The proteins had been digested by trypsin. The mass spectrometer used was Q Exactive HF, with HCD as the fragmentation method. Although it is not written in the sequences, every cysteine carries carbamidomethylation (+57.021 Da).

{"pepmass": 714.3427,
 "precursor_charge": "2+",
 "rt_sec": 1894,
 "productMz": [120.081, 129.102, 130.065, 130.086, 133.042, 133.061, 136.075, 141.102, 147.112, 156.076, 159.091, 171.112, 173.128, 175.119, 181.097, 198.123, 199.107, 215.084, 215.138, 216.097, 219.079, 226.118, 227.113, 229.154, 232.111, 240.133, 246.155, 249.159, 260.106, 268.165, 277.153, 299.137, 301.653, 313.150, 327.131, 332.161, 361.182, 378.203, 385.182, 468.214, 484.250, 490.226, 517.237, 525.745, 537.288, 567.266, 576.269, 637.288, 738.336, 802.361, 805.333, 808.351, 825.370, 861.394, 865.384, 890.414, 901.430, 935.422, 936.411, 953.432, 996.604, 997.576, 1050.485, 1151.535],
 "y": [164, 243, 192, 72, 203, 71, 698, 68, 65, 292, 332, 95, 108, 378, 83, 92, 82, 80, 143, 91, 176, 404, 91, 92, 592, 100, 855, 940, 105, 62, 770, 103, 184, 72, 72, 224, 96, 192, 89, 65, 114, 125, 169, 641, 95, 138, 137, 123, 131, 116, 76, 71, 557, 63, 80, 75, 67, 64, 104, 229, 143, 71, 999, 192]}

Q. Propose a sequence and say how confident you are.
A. YLTPQSTFEDAR
Confidence in the match: firm, 99%
Could also be: nothing close

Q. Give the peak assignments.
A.
* 120.081 = imm. F
* 136.075 = imm. Y
* 171.112 = int(TP-CO)
* 175.119 = y1
* 181.097 = int(TP-H2O)
* 198.123 = int(PQ-CO)
* 199.107 = int(TP)
* 215.138 = int(LT)
* 216.097 = int(QS)
* 226.118 = int(PQ)
* 246.155 = y2
* 249.159 = a2
* 277.153 = b2
* 313.150 = int(PQS)
* 361.182 = y3
* 378.203 = b3
* 468.214 = y8-H2O 2+
* 490.226 = y4
* 517.237 = y9-NH3 2+
* 525.745 = y9 2+
* 567.266 = y10-H2O 2+
* 576.269 = y10 2+
* 637.288 = y5
* 738.336 = y6
* 808.351 = y7-NH3
* 825.370 = y7
* 935.422 = y8-H2O
* 936.411 = y8-NH3
* 953.432 = y8
* 1050.485 = y9
* 1151.535 = y10